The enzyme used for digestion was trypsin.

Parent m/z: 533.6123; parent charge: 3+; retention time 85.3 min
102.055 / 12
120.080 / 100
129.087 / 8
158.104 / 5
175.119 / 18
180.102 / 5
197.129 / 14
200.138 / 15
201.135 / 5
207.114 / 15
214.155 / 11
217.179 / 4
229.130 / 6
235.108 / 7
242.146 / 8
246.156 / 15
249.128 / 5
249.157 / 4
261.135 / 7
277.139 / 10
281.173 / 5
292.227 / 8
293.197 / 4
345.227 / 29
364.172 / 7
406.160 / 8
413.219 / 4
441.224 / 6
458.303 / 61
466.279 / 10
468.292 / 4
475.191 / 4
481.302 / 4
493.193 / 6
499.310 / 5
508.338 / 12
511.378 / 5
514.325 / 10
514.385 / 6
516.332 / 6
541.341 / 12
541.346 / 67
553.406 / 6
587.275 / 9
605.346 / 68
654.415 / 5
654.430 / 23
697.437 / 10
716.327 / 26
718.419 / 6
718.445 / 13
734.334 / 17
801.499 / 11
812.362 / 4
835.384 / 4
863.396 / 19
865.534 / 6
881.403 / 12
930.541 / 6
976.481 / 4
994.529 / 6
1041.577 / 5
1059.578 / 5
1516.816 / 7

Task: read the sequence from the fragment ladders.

Neutral precursor mass: 1597.815 Da, from m/z 533.6123 at charge 3+.

y ladder, starting at 19.018 for water plus a proton, read from the C-terminus:
y1 175.119: +156.101 = R
y2 246.156: +71.037 = A
y3 345.227: +99.071 = V
y4 458.303: +113.076 = L/I
y5 605.346: +147.043 = M(+15.99)
y6 718.419: +113.073 = L/I
y8 994.529: +276.110 = a gap, perhaps E + F
Mass difference, last y ion to MH+: 604.29 = a stretch that the mass alone does not identify

b series, N-terminal residue first, counted from a proton (1.007):
b2 242.146: +241.139 = a gap, perhaps L/I + Q
b ion 734.334: +492.188 = a stretch that the mass alone does not identify
b ion 881.403: +147.069 = F

The complement of y 994.529 lies 363.15 from b 242.146: a stretch that the mass alone does not identify
The complement of y 994.529 lies 129.03 from b 734.334: E

From these steps alone: [gap 241.139][gap 363.15]EFLM[Oxidation]LVAR. Leu and Ile weigh the same, so both are written L.

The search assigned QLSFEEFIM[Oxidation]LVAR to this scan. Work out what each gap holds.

241.139 = QL (calculated 241.143)
363.15 = SFE (calculated 363.143)
Total: 1597.817 Da calculated, 1597.815 Da from the precursor.

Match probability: 0.99
Peak annotations:
102.06,Imm-E
120.08,Imm-F
175.12,y1
207.11,int. SF-CO
214.16,a2
229.13,y2-NH3
235.11,int. SF
242.15,b2
246.16,y2
345.23,y3
406.16,int. FEE
458.30,y4
493.19,int. SFEE
541.35,y5-CH4SO
587.28,b5-H2O
605.35,y5
654.43,y6-CH4SO
716.33,b6-H2O
718.42,y6
734.33,b6
801.50,y7-CH4SO
863.40,b7-H2O
881.40,b7
930.54,y8-CH4SO
976.48,b8-H2O
994.53,y8
1059.58,y9-CH4SO